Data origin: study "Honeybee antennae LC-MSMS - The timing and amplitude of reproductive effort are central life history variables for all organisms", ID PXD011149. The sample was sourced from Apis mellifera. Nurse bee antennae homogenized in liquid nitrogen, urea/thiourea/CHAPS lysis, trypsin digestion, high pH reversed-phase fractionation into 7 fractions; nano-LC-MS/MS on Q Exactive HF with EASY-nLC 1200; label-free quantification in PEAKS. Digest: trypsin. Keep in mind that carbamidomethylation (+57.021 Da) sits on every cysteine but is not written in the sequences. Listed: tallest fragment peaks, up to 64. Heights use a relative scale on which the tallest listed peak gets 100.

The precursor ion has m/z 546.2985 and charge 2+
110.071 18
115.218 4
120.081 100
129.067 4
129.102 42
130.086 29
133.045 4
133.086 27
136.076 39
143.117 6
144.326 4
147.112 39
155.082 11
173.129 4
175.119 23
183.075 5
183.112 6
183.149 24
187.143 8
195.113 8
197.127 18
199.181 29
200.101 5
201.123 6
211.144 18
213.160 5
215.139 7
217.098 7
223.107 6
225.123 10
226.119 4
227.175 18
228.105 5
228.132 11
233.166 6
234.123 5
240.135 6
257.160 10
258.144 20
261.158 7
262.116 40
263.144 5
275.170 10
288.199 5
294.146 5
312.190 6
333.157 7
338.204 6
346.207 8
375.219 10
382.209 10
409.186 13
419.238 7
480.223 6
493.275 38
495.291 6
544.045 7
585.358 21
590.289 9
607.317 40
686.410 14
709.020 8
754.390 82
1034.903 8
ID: (pyro)-QLIFNFAQK, 99%
Chemical formula: C53H78N12O13 | Intensity explained: 61% | Bonds covered: 7 of 8 | Observed mass: 1090.582 Da
Annotation:
F immonium: 120.081
y1-H2O+: 129.102
y1-NH3+: 130.086
y1+: 147.112
a2+: 197.127
internal LI-CO: 199.181
internal AQ: 200.101
b2+: 225.123
internal LI: 227.175
internal IF-CO: 233.166
internal FN-CO: 234.123
y2-H2O+: 257.160
y2-NH3+: 258.144
internal IF: 261.158
internal FN: 262.116
y2+: 275.170
internal NFA: 333.157
b3+: 338.204
y3+: 346.207
internal FNF: 409.186
internal FNFA: 480.223
y4+: 493.275
y5-NH3+: 590.289
y5+: 607.317
y6+: 754.390